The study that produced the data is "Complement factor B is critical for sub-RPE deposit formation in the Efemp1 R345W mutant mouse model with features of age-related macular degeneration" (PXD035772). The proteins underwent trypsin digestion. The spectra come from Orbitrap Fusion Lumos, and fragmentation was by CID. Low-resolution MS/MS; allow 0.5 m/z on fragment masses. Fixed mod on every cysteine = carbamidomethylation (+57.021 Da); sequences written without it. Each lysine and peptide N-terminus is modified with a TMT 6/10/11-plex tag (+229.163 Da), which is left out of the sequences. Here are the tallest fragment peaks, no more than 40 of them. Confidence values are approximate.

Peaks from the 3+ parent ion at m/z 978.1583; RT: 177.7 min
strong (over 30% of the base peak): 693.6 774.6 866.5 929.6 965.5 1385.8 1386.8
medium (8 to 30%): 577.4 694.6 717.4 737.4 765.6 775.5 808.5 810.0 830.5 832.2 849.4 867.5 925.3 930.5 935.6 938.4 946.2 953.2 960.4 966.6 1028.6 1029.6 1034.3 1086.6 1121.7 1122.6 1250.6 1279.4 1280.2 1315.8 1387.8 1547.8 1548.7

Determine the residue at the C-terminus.
It is lysine (K).

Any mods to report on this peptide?
Nope.

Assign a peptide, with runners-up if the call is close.
#1 CPVMLVVGDNAPAEEGVVECNSK - high, 99%

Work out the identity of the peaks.
y3	577.4
y4	737.4
y5	866.5
y6	965.5
y8	1121.7
y9	1250.6
y12	1547.8
y12^2	774.6
y13^2	810.0
y16^2	953.2
b4	717.4
b5	830.5
b6	929.6
b7	1028.6
b11	1385.8
b11^2	693.6
b18^2	1034.3
b22^2	1279.4
y5-NH3	849.4
y12-H2O^2	765.6
y5 iso1	867.5
b6 iso1	930.5
y6 iso1	966.6
b7 iso1	1029.6
y8 iso1	1122.6
b11 iso1	1386.8
y12 iso1	1548.7

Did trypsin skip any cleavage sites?
No missed cleavages.